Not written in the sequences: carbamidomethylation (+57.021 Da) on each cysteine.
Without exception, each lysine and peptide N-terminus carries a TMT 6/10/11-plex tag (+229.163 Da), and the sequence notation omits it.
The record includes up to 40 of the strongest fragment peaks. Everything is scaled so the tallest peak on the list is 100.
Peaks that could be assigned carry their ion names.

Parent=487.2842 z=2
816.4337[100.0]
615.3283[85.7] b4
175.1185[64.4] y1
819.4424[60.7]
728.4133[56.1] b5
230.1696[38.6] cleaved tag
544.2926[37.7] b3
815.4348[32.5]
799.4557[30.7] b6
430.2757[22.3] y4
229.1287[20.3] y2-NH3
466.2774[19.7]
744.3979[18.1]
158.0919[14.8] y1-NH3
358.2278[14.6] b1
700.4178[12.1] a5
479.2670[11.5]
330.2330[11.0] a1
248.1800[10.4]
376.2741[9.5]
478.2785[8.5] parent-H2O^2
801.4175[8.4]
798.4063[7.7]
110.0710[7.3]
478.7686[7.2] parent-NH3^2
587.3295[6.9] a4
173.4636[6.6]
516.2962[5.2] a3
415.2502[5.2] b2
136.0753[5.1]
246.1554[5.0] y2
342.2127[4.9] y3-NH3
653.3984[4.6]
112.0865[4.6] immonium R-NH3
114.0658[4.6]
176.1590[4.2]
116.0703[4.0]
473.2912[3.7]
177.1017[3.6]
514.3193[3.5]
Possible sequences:
#1 QGEAIAR, 99%
Modified residues: only the fixed ones
Calculated monoisotopic mass: 972.5555 Da
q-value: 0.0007
Protein: Transcription factor BYE1 (CTHT_0064100, G0SEK8)
Protein positions: 819-825
Residues whose order the peaks leave open: none

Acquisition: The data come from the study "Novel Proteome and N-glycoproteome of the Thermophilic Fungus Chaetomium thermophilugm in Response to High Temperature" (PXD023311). Organism of origin: Thermochaetoides thermophila. Experimental condition: strain: CGMCC 3.17990; material: mycelium; medium: CCM medium; time: 3 days growth; temperature: 30, 50 and 55 °C mixed in one TMT set; fraction: 8. The proteins were cleaved with trypsin. Fragment spectra were generated by HCD and measured on Q Exactive Plus.